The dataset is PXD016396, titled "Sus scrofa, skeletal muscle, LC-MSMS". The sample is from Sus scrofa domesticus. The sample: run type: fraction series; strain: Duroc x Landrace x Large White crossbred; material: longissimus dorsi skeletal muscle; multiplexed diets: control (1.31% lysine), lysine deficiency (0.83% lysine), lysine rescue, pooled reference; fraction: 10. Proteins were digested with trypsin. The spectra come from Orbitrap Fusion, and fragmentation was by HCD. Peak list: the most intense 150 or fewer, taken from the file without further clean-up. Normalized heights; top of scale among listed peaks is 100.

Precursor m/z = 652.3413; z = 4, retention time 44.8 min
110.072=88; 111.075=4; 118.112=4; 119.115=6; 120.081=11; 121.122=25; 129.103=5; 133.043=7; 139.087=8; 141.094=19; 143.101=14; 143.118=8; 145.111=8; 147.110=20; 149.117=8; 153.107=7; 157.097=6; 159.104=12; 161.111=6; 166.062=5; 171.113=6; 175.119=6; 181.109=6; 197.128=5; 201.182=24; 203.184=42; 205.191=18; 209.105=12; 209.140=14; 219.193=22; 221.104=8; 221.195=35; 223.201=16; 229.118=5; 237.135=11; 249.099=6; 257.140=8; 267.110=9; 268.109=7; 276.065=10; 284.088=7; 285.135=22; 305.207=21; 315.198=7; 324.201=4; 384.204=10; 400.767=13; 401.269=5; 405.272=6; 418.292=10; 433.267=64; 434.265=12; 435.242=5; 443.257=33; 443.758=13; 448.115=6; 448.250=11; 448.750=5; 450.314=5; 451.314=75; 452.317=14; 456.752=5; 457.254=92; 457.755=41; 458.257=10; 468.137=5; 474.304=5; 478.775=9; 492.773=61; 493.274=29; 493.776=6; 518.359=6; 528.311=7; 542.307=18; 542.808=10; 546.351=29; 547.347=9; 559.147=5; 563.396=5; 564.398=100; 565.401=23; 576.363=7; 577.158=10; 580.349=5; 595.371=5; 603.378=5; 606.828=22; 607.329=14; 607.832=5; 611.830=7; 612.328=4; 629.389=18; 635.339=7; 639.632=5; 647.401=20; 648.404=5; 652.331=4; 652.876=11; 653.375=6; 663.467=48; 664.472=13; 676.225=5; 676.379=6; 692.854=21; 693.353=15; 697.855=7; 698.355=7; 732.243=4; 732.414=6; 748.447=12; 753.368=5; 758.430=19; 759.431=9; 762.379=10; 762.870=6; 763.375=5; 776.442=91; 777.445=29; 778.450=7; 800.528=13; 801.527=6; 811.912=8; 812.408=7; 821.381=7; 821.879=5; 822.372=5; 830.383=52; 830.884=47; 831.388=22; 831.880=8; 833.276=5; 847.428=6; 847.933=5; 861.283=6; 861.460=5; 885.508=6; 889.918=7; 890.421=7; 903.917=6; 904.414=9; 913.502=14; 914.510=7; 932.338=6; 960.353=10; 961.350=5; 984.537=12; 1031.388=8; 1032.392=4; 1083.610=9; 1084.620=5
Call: [iTRAQ8plex]-QLTEHAVEGDC[Carbamidomethyl]DFHVLK[iTRAQ8plex], confident
Mods: an iTRAQ 8-plex tag on the N-terminus, carbamidomethylation on C11 and an iTRAQ 8-plex tag on K17 | Formula: C100[13C]14H180N30[15N]2O35S | Mass error: -2.3 ppm | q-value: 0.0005 | Neutral mass: 2605.336 Da | Residues the ladder does not order: C11-D12
Matched peaks: 110.072 (imm. H), 111.075 (imm. H iso1), 118.112 (tag reporter), 119.115 (tag reporter), 121.122 (tag reporter), 133.043 (imm. C(cam)), 143.118 (internal AV-CO), 171.113 (internal AV), 181.109 (internal HA-CO), 209.105 (internal HA), 209.140 (internal HV-CO), 229.118 (internal VE), 237.135 (internal HV), 249.099 (internal EH-H2O), 257.140 (internal FH-CO), 267.110 (internal EH), 276.065 (internal DC[Carbamidomethyl]), 285.135 (internal FH), 384.204 (internal FHV), 400.767 (y4^2), 401.269 (y4^2 iso1), 405.272 (a1), 433.267 (b1), 448.115 (internal GDC[Carbamidomethyl]D), 448.250 (b5-H2O^2), 448.750 (b5-H2O^2 iso1), 451.314 (y1), 452.317 (y1 iso1), 457.254 (b5^2), 457.755 (b5^2 iso1), 458.257 (b5^2 iso2), 474.304 (y5^2), 492.773 (b6^2), 493.274 (b6^2 iso1), 493.776 (b6^2 iso2), 518.359 (a2), 542.307 (b7^2), 542.808 (b7^2 iso1), 546.351 (b2), 564.398 (y2), 565.401 (y2 iso1), 606.828 (b8^2), 607.329 (b8^2 iso1), 607.832 (b8^2 iso2), 611.830 (y7^2), 612.328 (y7^2 iso1), 629.389 (b3-H2O), 635.339 (b9^2), 647.401 (b3), 648.404 (b3 iso1), 663.467 (y3), 664.472 (y3 iso1), 692.854 (b10^2), 693.353 (b10^2 iso1), 697.855 (y9^2), 698.355 (y9^2 iso1), 748.447 (a4), 753.368 (y10-H2O^2), 758.430 (b4-H2O), 759.431 (b4-H2O iso1), 762.379 (y10^2), 776.442 (b4), 777.445 (b4 iso1), 778.450 (b4 iso2), 800.528 (y4), 801.527 (y4 iso1), 811.912 (y11^2), 812.408 (y11^2 iso1), 821.381 (b12-H2O^2), 821.879 (b12-H2O^2 iso1), 830.383 (b12^2), 830.884 (b12^2 iso1), 831.388 (b12^2 iso2), 847.428 (y12^2), 847.933 (y12^2 iso1), 885.508 (a5), 903.917 (b13^2), 904.414 (b13^2 iso1), 913.502 (b5), 914.510 (b5 iso1), 984.537 (b6), 1083.610 (b7), 1084.620 (b7 iso1)